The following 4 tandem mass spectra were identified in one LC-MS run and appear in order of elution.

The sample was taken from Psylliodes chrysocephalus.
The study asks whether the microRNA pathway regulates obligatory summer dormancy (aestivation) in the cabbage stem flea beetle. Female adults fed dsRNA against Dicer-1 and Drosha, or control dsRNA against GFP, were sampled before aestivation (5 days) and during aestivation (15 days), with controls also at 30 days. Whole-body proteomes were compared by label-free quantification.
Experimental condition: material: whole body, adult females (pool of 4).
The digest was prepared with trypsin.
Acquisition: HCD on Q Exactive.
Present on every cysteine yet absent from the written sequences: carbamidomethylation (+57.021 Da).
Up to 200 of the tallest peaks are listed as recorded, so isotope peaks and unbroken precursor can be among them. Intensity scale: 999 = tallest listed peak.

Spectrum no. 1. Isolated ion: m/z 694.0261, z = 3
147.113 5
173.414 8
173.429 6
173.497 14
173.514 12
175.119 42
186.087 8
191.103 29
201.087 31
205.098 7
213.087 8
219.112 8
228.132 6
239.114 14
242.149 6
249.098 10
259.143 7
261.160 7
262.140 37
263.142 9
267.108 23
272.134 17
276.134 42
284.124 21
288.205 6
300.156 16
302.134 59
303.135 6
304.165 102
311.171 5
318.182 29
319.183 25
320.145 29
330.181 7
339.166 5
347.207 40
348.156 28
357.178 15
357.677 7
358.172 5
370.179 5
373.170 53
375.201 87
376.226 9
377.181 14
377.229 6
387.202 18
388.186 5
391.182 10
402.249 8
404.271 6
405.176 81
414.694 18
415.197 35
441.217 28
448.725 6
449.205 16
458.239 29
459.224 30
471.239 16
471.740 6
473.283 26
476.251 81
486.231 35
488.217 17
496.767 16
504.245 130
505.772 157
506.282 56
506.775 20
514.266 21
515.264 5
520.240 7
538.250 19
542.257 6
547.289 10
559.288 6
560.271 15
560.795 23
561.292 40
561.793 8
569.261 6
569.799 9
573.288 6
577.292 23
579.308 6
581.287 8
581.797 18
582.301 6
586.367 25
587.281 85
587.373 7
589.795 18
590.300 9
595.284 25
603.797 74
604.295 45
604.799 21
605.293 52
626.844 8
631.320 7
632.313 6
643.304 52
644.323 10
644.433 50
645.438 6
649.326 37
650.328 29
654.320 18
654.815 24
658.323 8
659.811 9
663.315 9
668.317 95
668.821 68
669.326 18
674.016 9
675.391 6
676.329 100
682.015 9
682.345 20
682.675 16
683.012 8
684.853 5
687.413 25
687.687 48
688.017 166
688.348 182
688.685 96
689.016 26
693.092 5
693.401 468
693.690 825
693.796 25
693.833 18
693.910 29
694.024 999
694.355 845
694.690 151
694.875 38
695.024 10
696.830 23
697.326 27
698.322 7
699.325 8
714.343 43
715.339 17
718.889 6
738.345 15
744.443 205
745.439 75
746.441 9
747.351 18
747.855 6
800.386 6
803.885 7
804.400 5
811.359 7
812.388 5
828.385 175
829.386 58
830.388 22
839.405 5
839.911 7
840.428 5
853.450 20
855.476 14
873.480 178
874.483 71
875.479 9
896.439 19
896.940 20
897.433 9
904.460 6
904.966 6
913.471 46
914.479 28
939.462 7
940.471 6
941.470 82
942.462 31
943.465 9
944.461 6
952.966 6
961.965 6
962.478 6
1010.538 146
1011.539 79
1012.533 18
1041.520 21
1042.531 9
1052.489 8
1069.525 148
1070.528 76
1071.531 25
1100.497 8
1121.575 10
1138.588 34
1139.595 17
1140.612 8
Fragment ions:
- 175.119: y1
- 186.087: internal AN
- 201.087: internal EA
- 228.132: internal NI
- 239.114: internal HE-CO
- 242.149: internal IQ
- 249.098: internal HE-H2O
- 267.108: internal HE
- 272.134: b2
- 288.205: y2
- 402.249: y3
- 414.694: b7++
- 415.197: b7++ iso1
- 471.239: b8++
- 471.740: b8++ iso1
- 473.283: y4
- 496.767: y9-H2O++
- 505.772: y9++
- 514.266: b4
- 560.795: y10-H2O++
- 561.292: y10-NH3++
- 561.793: y10-NH3++ iso1
- 569.799: y10++
- 586.367: y5
- 587.373: y5 iso1
- 595.284: b10-NH3++
- 603.797: b10++
- 604.295: b10++ iso1
- 604.799: b10++ iso2
- 643.304: b5
- 659.811: b11-NH3++
- 668.317: b11++
- 668.821: b11++ iso1
- 669.326: b11++ iso2
- 687.413: y6
- 687.687: precursor-H2O+++
- 688.017: precursor-NH3+++
- 688.348: precursor-NH3+++ iso1
- 688.685: precursor-NH3+++ iso2
- 689.016: precursor-NH3+++ iso3
- 693.690: precursor+++
- 696.830: b12++
- 697.326: b12++ iso1
- 714.343: b6
- 718.889: y13++
- 738.345: b13-H2O++
- 744.443: y7
- 745.439: y7 iso1
- 746.441: y7 iso2
- 747.351: b13++
- 747.855: b13++ iso1
- 800.386: a7
- 811.359: b7-NH3
- 828.385: b7
- 829.386: b7 iso1
- 830.388: b7 iso2
- 839.405: b15++
- 839.911: b15++ iso1
- 855.476: y8-H2O
- 873.480: y8
- 874.483: y8 iso1
- 875.479: y8 iso2
- 896.439: b16++
- 896.940: b16++ iso1
- 897.433: b16++ iso2
- 904.460: y16++
- 904.966: y16++ iso1
- 913.471: a8
- 914.479: a8 iso1
- 941.470: b8
- 1010.538: y9
- 1011.539: y9 iso1
- 1069.525: b9
- 1070.528: b9 iso1
- 1071.531: b9 iso2
- 1121.575: y10-NH3
- 1138.588: y10
- 1139.595: y10 iso1
Possible peptides:
1) RDLEEANIQHEGTLANLR via the M+1 peak (prob. 99%)
Source protein: Myosin heavy chain, muscle (PSYICH_LOCUS1747, A0A9P0CBR1)
Species: Psylliodes chrysocephalus

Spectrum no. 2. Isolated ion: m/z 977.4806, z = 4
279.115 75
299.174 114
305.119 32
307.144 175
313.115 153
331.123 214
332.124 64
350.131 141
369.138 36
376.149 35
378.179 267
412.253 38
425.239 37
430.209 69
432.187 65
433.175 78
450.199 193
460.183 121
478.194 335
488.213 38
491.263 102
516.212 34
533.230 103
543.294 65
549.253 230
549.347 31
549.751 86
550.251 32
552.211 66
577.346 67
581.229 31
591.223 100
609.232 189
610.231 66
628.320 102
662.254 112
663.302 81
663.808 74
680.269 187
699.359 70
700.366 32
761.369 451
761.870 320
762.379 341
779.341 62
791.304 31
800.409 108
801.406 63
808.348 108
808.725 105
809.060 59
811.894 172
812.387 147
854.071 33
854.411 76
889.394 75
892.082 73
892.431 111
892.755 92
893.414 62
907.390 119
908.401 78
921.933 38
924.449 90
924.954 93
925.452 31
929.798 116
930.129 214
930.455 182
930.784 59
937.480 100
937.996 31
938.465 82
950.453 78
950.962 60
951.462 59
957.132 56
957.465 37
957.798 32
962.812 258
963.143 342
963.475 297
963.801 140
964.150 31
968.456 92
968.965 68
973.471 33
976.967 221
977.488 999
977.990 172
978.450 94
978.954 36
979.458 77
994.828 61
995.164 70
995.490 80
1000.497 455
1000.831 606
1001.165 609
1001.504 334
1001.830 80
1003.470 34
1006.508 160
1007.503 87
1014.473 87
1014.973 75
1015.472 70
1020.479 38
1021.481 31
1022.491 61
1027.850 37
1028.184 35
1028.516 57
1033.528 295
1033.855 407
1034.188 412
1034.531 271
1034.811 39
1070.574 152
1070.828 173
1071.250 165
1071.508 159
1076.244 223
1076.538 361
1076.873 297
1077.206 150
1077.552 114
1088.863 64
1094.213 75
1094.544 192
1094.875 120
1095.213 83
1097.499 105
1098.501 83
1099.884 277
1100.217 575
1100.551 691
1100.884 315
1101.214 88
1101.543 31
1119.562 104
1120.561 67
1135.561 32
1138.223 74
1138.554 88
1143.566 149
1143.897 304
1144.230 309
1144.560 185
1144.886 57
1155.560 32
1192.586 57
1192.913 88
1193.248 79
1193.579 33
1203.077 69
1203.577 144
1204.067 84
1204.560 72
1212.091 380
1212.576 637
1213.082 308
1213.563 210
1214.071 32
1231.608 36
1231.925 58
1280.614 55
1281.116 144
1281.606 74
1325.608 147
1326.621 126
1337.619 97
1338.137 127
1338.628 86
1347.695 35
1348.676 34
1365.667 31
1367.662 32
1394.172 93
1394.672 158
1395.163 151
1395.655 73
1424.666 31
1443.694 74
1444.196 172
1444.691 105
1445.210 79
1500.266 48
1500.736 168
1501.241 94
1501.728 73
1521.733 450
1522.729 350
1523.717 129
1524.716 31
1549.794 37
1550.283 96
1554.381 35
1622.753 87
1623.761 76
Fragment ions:
- 279.115: internal FM
- 307.144: y2
- 313.115: b4-H2O
- 331.123: b4
- 332.124: internal SDF-H2O
- 350.131: internal SDF
- 378.179: y3
- 412.253: internal AQVI
- 425.239: internal PVLD
- 430.209: internal MAQV
- 450.199: a5
- 460.183: b5-H2O
- 478.194: b5
- 488.213: internal VLDC
- 491.263: y4
- 549.253: y9++
- 549.751: y9++ iso1
- 550.251: y9++ iso2
- 591.223: b6-H2O
- 609.232: b6
- 610.231: b6 iso1
- 628.320: y5
- 662.254: b7-H2O
- 663.302: y11++
- 663.808: y11++ iso1
- 680.269: b7
- 699.359: y6
- 700.366: y6 iso1
- 761.369: y13++
- 761.870: y13++ iso1
- 791.304: b8-NH3
- 800.409: y7
- 801.406: y7 iso1
- 811.894: y14++
- 854.071: y23+++
- 854.411: y23+++ iso1
- 889.394: b9-H2O
- 892.082: y24+++
- 893.414: y15++
- 907.390: b9
- 908.401: b9 iso1
- 921.933: y16++
- 929.798: y25+++
- 930.129: y25+++ iso1
- 937.480: y8
- 962.812: y26+++
- 963.143: y26+++ iso1
- 963.475: y26+++ iso2
- 1000.497: y27+++
- 1000.831: y27+++ iso1
- 1001.165: y27+++ iso2
- 1001.504: y27+++ iso3
- 1003.470: b10-NH3
- 1014.473: y18++
- 1014.973: y18++ iso1
- 1015.472: y18++ iso2
- 1020.479: b10
- 1021.481: b10 iso1
- 1033.528: y28+++
- 1033.855: y28+++ iso1
- 1034.188: y28+++ iso2
- 1034.531: y28+++ iso3
- 1097.499: y9
- 1098.501: y9 iso1
- 1099.884: y30+++
- 1100.217: y30+++ iso1
- 1100.551: y30+++ iso2
- 1100.884: y30+++ iso3
- 1119.562: b11
- 1120.561: b11 iso1
- 1143.566: y31+++
- 1143.897: y31+++ iso1
- 1144.230: y31+++ iso2
- 1144.560: y31+++ iso3
- 1192.586: y32+++
- 1192.913: y32+++ iso1
- 1193.248: y32+++ iso2
- 1193.579: y32+++ iso3
- 1203.077: y22-H2O++
- 1203.577: y22-NH3++
- 1212.091: y22++
- 1280.614: y23++
- 1281.116: y23++ iso1
- 1325.608: y11
- 1326.621: y11 iso1
- 1337.619: y24++
- 1347.695: b26++
- 1394.172: y25++
- 1394.672: y25++ iso1
- 1395.163: y25++ iso2
- 1395.655: y25++ iso3
- 1424.666: y12
- 1443.694: y26++
- 1444.196: y26++ iso1
- 1444.691: y26++ iso2
- 1500.266: y27++
- 1521.733: y13
- 1522.729: y13 iso1
- 1549.794: y28++
- 1550.283: y28++ iso1
- 1622.753: y14
- 1623.761: y14 iso1
Possible peptides:
1) GASDFMAQVIVLNHPGQIANGYTPVLDCHTAHIACK via the M+1 peak (prob. 90%)
Source protein: Elongation factor 1-alpha (PSYICH_LOCUS10810, A0A9P0CXA2)
Species: Psylliodes chrysocephalus

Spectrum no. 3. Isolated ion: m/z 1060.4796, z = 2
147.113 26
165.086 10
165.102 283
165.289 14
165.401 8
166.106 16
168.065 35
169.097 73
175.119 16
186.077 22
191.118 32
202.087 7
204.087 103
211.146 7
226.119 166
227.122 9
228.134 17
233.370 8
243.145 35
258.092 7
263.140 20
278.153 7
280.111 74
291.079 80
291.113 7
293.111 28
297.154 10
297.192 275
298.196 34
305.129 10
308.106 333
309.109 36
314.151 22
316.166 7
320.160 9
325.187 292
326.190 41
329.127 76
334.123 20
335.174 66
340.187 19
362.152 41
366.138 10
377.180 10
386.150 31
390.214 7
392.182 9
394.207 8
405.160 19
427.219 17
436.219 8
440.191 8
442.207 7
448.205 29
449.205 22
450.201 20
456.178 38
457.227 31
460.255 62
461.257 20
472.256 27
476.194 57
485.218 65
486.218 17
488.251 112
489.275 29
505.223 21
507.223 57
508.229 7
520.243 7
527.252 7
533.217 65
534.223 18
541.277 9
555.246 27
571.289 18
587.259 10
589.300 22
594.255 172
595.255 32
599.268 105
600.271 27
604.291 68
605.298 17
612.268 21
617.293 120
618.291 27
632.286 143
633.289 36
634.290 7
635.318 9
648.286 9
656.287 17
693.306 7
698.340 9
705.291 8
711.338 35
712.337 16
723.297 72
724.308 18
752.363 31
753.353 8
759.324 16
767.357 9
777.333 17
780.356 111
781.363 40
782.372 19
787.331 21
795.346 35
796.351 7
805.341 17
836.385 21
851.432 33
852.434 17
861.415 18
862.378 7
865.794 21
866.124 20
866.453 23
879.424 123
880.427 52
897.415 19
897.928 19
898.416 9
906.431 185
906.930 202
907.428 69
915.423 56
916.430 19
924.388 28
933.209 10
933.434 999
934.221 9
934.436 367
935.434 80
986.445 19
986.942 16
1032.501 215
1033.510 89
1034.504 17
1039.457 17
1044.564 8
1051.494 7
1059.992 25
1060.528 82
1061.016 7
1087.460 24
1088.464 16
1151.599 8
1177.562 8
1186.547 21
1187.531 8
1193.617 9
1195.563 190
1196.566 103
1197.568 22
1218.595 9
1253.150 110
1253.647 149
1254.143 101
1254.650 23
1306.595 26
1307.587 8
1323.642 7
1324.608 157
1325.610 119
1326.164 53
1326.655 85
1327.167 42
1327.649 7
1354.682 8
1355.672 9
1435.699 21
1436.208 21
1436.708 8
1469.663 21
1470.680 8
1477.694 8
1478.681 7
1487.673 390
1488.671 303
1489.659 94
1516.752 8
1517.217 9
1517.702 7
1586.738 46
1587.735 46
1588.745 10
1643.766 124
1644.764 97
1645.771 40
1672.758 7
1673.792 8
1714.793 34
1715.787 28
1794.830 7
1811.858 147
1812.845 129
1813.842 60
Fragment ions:
- 147.113: y1
- 169.097: internal PA
- 211.146: internal PL
- 226.119: internal PAG
- 227.122: internal PAG iso1
- 228.134: internal AGV
- 258.092: internal CP
- 263.140: internal VY
- 278.153: y2
- 280.111: a2
- 293.111: internal YE
- 308.106: b2
- 309.109: b2 iso1
- 320.160: internal GVY
- 325.187: internal PAGV
- 326.190: internal PAGV iso1
- 329.127: internal CPA
- 335.174: y3
- 340.187: internal PLE
- 386.150: internal CPAG
- 392.182: internal VYE
- 405.160: b3
- 427.219: internal PLES
- 449.205: internal GVYE
- 450.201: y4
- 456.178: internal YEY
- 476.194: b4
- 488.251: internal PAGVY
- 505.223: a5
- 507.223: y5
- 508.229: y5 iso1
- 533.217: b5
- 534.223: b5 iso1
- 555.246: internal VYEY
- 594.255: y6
- 595.255: y6 iso1
- 599.268: internal PLESGD
- 600.271: internal PLESGD iso1
- 604.291: a6
- 605.298: a6 iso1
- 617.293: internal PAGVYE
- 618.291: internal PAGVYE iso1
- 632.286: b6
- 633.289: b6 iso1
- 634.290: b6 iso2
- 705.291: y7-H2O
- 723.297: y7
- 767.357: a7
- 777.333: b7-H2O
- 795.346: b7
- 796.351: b7 iso1
- 836.385: y8
- 906.431: y17++
- 906.930: y17++ iso1
- 907.428: y17++ iso2
- 915.423: y9-H2O
- 916.430: y9-H2O iso1
- 924.388: b8
- 933.434: y9
- 934.436: y9 iso1
- 935.434: y9 iso2
- 986.445: y18++
- 986.942: y18++ iso1
- 1032.501: y10
- 1033.510: y10 iso1
- 1034.504: y10 iso2
- 1087.460: b9
- 1088.464: b9 iso1
- 1177.562: y11-H2O
- 1195.563: y11
- 1196.566: y11 iso1
- 1197.568: y11 iso2
- 1306.595: y12-H2O
- 1307.587: y12-H2O iso1
- 1324.608: y12
- 1325.610: y12 iso1
- 1469.663: y13-H2O
- 1487.673: y13
- 1488.671: y13 iso1
- 1586.738: y14
- 1587.735: y14 iso1
- 1588.745: y14 iso2
- 1643.766: y15
- 1644.764: y15 iso1
- 1645.771: y15 iso2
- 1714.793: y16
- 1715.787: y16 iso1
- 1794.830: y17-NH3
- 1811.858: y17
Possible peptides:
1) FCPAGVYEYVPLESGDGMK via the M+1 peak (prob. 99%)
Source protein: Electron transfer flavoprotein-ubiquinone oxidoreductase (PSYICH_LOCUS3853, A0A9P0CIP4)
Species: Psylliodes chrysocephalus

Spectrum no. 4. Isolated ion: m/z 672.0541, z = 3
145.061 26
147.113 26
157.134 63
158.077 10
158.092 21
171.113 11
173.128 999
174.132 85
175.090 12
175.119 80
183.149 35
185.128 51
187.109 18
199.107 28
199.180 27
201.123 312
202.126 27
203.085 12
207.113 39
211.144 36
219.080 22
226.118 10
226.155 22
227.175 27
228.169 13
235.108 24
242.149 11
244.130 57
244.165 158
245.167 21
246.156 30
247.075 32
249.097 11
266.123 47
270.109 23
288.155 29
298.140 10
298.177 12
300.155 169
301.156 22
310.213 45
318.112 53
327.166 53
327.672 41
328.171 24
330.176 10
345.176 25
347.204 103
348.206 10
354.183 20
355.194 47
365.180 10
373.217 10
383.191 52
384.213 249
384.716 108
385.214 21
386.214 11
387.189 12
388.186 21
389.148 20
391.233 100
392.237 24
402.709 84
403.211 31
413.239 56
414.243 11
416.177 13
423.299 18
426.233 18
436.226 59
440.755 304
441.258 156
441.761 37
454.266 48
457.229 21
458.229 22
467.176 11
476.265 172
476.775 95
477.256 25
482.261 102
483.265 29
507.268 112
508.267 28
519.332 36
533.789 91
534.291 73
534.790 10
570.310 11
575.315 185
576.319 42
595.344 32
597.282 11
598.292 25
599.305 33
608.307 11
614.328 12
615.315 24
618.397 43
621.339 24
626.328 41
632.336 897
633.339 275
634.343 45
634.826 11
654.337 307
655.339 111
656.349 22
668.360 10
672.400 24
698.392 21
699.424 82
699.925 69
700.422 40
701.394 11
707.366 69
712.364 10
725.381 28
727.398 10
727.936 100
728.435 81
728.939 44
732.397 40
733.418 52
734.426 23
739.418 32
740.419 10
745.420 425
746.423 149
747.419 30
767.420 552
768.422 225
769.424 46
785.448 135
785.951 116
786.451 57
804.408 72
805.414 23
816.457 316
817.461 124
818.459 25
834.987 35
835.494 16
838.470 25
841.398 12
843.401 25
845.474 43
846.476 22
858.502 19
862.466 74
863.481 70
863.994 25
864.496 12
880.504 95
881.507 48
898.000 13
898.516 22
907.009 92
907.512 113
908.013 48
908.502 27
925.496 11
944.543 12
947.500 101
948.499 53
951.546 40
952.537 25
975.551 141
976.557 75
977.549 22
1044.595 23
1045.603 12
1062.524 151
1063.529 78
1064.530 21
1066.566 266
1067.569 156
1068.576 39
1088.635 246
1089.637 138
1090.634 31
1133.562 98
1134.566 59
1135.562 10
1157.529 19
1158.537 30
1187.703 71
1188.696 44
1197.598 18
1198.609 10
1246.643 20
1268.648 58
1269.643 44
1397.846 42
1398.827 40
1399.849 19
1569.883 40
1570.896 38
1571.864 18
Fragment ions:
- 147.113: y1
- 173.128: a2
- 174.132: a2 iso1
- 201.123: b2
- 202.126: b2 iso1
- 226.118: internal VSG-H2O
- 226.155: y2-H2O
- 244.130: internal VSG
- 244.165: y2
- 245.167: y2 iso1
- 270.109: internal N(+0.98)GP
- 288.155: b3
- 310.213: internal PLV
- 327.166: b4-H2O
- 328.171: b4-H2O iso1
- 345.176: b4
- 383.191: internal N(+0.98)GPL
- 391.233: y3
- 392.237: y3 iso1
- 423.299: internal PLVI
- 426.233: b5-H2O
- 457.229: internal LEDV
- 519.332: y4
- 618.397: y5
- 699.424: y12++
- 699.925: y12++ iso1
- 700.422: y12++ iso2
- 727.936: y13++
- 728.435: y13++ iso1
- 728.939: y13++ iso2
- 733.418: y6
- 734.426: y6 iso1
- 785.448: y14++
- 785.951: y14++ iso1
- 786.451: y14++ iso2
- 834.987: y15++
- 835.494: y15++ iso1
- 862.466: y7
- 898.000: y17-H2O++
- 907.009: y17++
- 907.512: y17++ iso1
- 908.013: y17++ iso2
- 925.496: b10
- 975.551: y8
- 976.557: y8 iso1
- 1088.635: y9
- 1089.637: y9 iso1
- 1090.634: y9 iso2
- 1187.703: y10
- 1188.696: y10 iso1
- 1397.846: y12
- 1569.883: y14
- 1570.896: y14 iso1
Possible peptides:
1) TVSGVN(+0.98)GPLVILEDVKFPK via the M+1 peak (prob. 90%)
Source protein: Vacuolar proton pump subunit B (PSYICH_LOCUS592, A0A9P0CH32)
Species: Psylliodes chrysocephalus